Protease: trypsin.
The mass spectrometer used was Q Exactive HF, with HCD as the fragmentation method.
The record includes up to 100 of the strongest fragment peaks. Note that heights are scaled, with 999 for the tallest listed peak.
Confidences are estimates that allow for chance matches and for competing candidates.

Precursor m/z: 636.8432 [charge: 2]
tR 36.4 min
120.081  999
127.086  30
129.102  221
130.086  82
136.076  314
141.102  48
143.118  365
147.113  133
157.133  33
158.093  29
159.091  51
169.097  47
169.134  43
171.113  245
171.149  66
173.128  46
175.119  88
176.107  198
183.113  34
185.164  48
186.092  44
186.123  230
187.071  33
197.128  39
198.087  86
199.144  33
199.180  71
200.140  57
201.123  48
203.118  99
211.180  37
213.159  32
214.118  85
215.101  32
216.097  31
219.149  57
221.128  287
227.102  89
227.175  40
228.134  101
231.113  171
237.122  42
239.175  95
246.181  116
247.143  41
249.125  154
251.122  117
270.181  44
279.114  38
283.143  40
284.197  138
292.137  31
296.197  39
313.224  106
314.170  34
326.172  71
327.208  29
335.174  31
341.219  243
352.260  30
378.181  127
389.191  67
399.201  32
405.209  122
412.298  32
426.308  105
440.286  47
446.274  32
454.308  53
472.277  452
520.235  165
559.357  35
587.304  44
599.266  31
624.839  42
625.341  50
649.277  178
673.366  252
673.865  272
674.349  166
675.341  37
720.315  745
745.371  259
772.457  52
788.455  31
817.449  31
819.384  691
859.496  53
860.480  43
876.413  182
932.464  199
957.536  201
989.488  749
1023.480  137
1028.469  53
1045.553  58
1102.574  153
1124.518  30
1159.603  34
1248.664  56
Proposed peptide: GIIGLVAEDRTE (confident)
PTMs: none
Molecular formula: C54H93N15O20
Calculated mass: 1271.6721 Da
Mass error: -0.2 ppm
Share of listed intensity explained: 34%
Backbone bonds with an ion: 8 of 11
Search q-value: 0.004
Termini: one end was not made by the enzyme
Ions assigned: a2 at 143.118; b2 at 171.113; int. GLV at 270.181; b3 at 284.197; a4 at 313.224; b4 at 341.219; y3 at 405.209; y4 at 520.235; y5 at 649.277; y6 at 720.315; y7 at 819.384; y8 at 932.464; y9 at 989.488; y10 at 1102.574